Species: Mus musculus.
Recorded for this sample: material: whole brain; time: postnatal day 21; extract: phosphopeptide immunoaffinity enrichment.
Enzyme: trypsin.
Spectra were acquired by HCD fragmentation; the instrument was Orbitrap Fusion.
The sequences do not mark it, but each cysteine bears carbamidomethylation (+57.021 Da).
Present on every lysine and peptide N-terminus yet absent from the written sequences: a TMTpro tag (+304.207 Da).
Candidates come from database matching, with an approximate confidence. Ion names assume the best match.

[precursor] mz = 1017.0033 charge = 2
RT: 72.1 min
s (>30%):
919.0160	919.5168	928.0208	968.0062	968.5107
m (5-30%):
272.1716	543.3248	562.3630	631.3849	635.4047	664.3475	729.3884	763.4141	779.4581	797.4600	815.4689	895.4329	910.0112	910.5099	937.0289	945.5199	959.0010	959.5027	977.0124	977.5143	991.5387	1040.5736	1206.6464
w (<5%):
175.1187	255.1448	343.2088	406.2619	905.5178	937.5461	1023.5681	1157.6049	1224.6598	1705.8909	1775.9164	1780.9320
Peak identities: 175.1187 is y1 +R, 272.1716 is y2 +P, 343.2088 is y3 +A, 543.3248 is y5 +SL, 729.3884 is y7 +GE, 1040.5736 is y10 +PTL, 406.2619 is b1 +T, 562.3630 is b2 +R, 255.1448 is y2-NH3, 1206.6464 is y12-H3PO4, 631.3849 is b3-H3PO4, 895.4329 is b5-H3PO4, 968.0062 is precursor-H3PO4^2, 968.5107 is precursor-H3PO4^2+i
Proposed sequence: TRS(ph)PS(ph)PTLGESLAPR
Conf.: high
Error: +10.0 ppm; Explained intensity: 36%; Backbone bonds with an ion: 8 of 14; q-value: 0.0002; Taxon: Mus musculus; Order taken from the database: S3-S5, P6-L8, G9-E10, S11-L12